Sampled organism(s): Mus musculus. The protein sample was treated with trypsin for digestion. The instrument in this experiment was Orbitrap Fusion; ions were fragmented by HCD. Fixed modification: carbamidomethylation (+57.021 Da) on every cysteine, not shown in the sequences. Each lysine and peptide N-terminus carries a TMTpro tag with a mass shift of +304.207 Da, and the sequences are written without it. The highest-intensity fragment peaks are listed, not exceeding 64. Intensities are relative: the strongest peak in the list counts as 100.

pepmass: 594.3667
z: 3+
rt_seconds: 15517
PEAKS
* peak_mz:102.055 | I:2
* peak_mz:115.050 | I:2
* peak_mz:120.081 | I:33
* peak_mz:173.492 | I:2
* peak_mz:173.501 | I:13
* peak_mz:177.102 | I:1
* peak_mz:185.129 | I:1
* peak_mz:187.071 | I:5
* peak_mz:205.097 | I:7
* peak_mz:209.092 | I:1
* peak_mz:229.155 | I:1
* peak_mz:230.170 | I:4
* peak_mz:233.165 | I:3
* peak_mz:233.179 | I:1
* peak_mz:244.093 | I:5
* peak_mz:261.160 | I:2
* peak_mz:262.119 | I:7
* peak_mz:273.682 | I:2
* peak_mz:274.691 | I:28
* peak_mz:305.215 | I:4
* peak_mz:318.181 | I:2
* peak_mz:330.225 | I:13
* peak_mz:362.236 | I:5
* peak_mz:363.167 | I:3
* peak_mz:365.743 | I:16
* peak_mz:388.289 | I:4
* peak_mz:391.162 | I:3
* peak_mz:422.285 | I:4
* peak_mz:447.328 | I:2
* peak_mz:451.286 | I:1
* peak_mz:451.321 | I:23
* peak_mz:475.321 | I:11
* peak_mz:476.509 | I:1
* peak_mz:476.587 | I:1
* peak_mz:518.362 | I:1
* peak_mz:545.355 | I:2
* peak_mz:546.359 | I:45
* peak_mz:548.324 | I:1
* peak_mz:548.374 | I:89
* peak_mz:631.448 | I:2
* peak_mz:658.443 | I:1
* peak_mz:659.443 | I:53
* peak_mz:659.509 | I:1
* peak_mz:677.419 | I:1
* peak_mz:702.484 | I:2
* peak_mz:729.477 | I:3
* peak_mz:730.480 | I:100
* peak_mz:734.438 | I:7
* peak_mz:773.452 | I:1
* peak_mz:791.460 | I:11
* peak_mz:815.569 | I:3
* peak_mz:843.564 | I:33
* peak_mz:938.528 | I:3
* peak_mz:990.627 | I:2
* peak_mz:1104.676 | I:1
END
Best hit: GLALALFGGEPK
Match confidence: 0.99
PTMs: only the fixed ones
Molecular formula: C71[13C]14H139N15[15N]4O21
Matched intensity: 86%
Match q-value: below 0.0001
Source protein: DNA replication licensing factor MCM2 (Mcm2, P97310)
Protein positions: 494-505
Taxon: Mus musculus
Order taken from the database: none
Marked peaks: 730.480 = b5, 548.374 = y2, 659.443 = b4, 546.359 = b3, 120.081 = Imm-F, 843.564 = b6, 274.691 = y2 2+, 451.321 = y1, 791.460 = y5, 475.321 = b2, 205.097 = int. FG, 262.119 = int. FGG, 734.438 = y4, 187.071 = int. GE, 362.236 = b1, 244.093 = int. GGE, 305.215 = cleaved tag, 815.569 = a6, 233.165 = int. LF-CO, 938.528 = y6, 391.162 = int. FGGE, 261.160 = int. LF, 702.484 = a5, 447.328 = a2, 631.448 = a4, 115.050 = int. GG, 990.627 = b7, 102.055 = Imm-E, 318.181 = int. LFG, 1104.676 = b9, 677.419 = y3, 185.129 = int. LA, 177.102 = int. FG-CO, 518.362 = a3, 773.452 = y5-H2O